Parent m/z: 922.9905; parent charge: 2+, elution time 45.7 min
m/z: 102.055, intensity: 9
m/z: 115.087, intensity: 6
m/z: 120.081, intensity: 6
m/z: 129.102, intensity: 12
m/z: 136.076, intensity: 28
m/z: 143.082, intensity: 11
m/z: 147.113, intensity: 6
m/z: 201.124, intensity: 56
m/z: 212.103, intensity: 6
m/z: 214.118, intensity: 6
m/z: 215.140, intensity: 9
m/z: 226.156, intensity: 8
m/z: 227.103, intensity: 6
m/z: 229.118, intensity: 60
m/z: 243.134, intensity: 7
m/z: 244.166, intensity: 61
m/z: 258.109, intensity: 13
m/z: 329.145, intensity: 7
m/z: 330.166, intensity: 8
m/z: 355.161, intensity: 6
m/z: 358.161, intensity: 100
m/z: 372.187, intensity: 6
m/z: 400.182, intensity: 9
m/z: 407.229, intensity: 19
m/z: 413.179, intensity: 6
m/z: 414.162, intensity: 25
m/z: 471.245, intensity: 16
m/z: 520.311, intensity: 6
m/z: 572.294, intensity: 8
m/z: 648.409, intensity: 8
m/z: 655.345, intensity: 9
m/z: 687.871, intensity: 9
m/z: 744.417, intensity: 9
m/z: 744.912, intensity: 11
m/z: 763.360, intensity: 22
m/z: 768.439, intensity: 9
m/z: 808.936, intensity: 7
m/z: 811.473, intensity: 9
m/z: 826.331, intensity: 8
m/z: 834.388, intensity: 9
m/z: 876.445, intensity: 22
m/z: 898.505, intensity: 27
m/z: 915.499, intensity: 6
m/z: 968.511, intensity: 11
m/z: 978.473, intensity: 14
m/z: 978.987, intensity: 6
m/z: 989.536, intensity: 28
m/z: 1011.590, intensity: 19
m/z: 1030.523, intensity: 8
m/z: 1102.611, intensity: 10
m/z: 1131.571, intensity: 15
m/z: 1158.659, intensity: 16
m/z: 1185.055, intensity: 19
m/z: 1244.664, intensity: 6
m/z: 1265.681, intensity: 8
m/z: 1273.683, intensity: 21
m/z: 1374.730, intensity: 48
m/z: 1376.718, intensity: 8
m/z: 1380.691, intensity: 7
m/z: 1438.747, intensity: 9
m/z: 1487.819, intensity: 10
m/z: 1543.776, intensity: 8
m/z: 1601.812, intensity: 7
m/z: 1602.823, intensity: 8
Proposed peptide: DLEITDFLSYKLYPK
Confidence: 0.99
PTMs: none; Precursor mass error: +3.1 ppm; Intensity explained: 65%; Bonds covered: 13 of 14; Precursor neutral mass: 1843.966 Da; Order taken from the database: D1-L2
Peaks accounted for:
y(1) 147.113
y(2) 244.166
y(3) 407.229
y(4) 520.311
y(5) 648.409
y(6) 811.473
y(7) 898.505
y(8) 1011.590
y(9) 1158.659
y(10) 1273.683
y(11) 1374.730
y(11)(2+) 687.871
y(12) 1487.819
y(12)(2+) 744.417
y(13)(2+) 808.936
b(2) 229.118
b(3) 358.161
b(4) 471.245
b(5) 572.294
b(7) 834.388
b(12) 1438.747
b(13) 1601.812
y(1)-H2O 129.102
y(2)-H2O 226.156
a(2) 201.124
a(3) 330.166
int(IT) 215.140
int(LE) 243.134
imm E 102.055
imm F 120.081
imm Y 136.076
b(13) M+1 1602.823

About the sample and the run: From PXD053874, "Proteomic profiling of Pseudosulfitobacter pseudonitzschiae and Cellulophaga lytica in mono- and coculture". The study's record names Cellulophaga lytica and Pseudosulfitobacter pseudonitzschiae. Conditions of this sample: material: cells from agar colonies; medium: RMAR agar (1.2% agar). The proteins had been digested by trypsin. Mass spectrometer Orbitrap Exploris 480, fragmentation HCD.